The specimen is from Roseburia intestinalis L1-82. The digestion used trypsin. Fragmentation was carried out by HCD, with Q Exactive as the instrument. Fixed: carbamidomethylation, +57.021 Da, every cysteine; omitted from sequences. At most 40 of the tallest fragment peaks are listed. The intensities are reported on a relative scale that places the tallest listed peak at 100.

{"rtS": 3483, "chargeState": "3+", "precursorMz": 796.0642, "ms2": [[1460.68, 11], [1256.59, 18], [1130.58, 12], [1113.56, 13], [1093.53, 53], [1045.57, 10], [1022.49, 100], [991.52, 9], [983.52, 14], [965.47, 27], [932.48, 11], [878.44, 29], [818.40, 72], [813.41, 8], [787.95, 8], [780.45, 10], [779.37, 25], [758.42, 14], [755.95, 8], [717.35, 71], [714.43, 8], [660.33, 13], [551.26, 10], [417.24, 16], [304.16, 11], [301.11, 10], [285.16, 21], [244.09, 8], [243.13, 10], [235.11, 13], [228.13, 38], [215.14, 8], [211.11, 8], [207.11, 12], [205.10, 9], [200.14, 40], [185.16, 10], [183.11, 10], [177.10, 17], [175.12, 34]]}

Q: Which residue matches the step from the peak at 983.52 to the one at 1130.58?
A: They sit 147.06 apart, and that matches phenylalanine (F) (residue mass 147.07).

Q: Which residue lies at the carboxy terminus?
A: Arginine [R].

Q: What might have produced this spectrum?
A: NLGLENTALGFYAGFTGNELER (99%)

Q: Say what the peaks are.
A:
ion	m/z
y9+	1022.49
y7+	818.40
y6+	717.35
y10+	1093.53
a2+	200.14
b2+	228.13
y1+	175.12
y8+	965.47
b3+	285.16
y11+	1256.59
GF-CO internal	177.10
y3+	417.24
b10+	983.52
b11-NH3+	1113.56
y5+	660.33
YA internal	235.11
b11+	1130.58
YA-CO internal	207.11
y2+	304.16
y13+	1460.68
LE internal	243.13
GNE internal	301.11
GF internal	205.10
EN internal	244.09
b8+	813.41
b2-NH3+	211.11
LE-CO internal	215.14

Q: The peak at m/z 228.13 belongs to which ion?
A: The m/z 228.13 peak is b2+, meaning the first 2 residues (NL), charge 1+.

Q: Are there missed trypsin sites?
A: There are none.

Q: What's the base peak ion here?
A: That peak, m/z 1022.49, is y9+: the last 9 residues (GFTGNELER), charge 1+.

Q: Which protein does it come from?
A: Tagatose-6-phosphate kinase (lacC, A0AAQ2Z8I7), residues 48 to 69; the same sequence is also encoded elsewhere (other genes: 1).